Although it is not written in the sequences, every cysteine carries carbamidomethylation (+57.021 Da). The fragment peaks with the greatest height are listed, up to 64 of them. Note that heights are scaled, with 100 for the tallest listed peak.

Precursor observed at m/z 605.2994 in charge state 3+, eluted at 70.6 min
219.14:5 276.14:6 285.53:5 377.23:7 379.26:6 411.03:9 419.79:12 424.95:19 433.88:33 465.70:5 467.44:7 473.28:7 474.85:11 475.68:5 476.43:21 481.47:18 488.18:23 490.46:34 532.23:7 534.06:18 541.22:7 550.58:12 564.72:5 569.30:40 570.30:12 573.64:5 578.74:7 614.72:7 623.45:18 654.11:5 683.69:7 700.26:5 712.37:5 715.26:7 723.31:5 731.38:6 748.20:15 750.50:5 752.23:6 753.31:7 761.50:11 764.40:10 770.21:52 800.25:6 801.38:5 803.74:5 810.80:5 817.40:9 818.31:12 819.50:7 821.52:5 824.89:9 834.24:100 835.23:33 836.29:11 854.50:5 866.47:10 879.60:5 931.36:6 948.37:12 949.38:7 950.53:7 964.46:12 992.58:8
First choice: GNRQIPSILSYHGDQE (0.99)
Formula: C77H120N24O27
Bond coverage: 8 of 15
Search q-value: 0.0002
Neutral mass: 1812.876 Da
Annotation:
mz,ion
276.14,y2
377.23,b7^2+
424.95,b8-H2O^2+
433.88,b8^2+
474.85,y8^2+
481.47,b9-H2O^2+
490.46,b9^2+
534.06,b10^2+
569.30,b5
570.30,b5 13C
623.45,y11^2+
712.37,b13^2+
748.20,y6
753.31,b7
770.21,b14^2+
818.31,y7-NH3
819.50,y7-NH3 13C
824.89,b15-H2O^2+
834.24,b15^2+
866.47,b8
931.36,y8-NH3
948.37,y8
949.38,y8 13C

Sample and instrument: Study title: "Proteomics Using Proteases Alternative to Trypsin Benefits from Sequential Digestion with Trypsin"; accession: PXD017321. The sample material stems from Schizosaccharomyces pombe OY26. Sample details: strain: oy26; material: whole cell lysate; extract: in-gel digest with GluC. Enzymatic digestion was performed using Glu-C. Acquisition details: instrument LTQ Orbitrap Elite, fragmentation CID. Fragment m/z values are accurate only to about 0.5.